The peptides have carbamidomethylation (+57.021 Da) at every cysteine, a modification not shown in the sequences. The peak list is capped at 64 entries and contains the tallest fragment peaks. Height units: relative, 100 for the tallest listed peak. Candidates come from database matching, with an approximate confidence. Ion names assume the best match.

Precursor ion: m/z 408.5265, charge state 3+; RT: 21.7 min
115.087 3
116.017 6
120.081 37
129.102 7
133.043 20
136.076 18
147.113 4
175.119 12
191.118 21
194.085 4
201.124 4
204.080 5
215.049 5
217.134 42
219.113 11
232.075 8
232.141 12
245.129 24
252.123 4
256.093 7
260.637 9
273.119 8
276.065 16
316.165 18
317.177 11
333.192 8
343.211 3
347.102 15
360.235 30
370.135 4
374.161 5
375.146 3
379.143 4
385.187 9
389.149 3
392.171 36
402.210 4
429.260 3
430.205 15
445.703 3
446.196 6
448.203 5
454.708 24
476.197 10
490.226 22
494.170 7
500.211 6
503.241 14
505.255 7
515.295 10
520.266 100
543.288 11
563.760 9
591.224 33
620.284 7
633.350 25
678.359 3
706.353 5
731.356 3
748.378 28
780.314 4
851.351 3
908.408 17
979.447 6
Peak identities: y1+ at 147.113, y3+ at 360.235, y4+ at 520.266, y4++ at 260.637, y5+ at 633.350, y5++ at 317.177, y6+ at 748.378, y7+ at 908.408, y7++ at 454.708, y8+ at 979.447, y8++ at 490.226, y9++ at 563.760, b2+ at 245.129, b3+ at 316.165, b4+ at 476.197, b5+ at 591.224, y1-H2O+ at 129.102, y3-NH3+ at 343.211, y4-NH3+ at 503.241, y4-NH3++ at 252.123, y6-NH3+ at 731.356, y7-H2O++ at 445.703, y7-NH3++ at 446.196, a2+ at 217.134, a4+ at 448.203, internal FA-CO at 191.118, internal AC-CO at 204.080, internal FA at 219.113, internal AC at 232.075, internal CD at 276.065, internal ACD at 347.102, internal CGR at 374.161, internal FAC at 379.143, internal CDI at 389.149, internal FACD at 494.170, imm(F) at 120.081, imm(C(cam)) at 133.043
Proposed peptides:
1. PFACDICGRK (prob. 99%)
Mods: only the fixed ones
Mass error: -0.8 ppm
Explained intensity: 74%
Measured neutral mass: 1222.558 Da
Order not fixed by the main ion series: G8-R9

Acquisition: The sample: run type: standard. Ions fragmented via HCD. Source: synthetic peptides.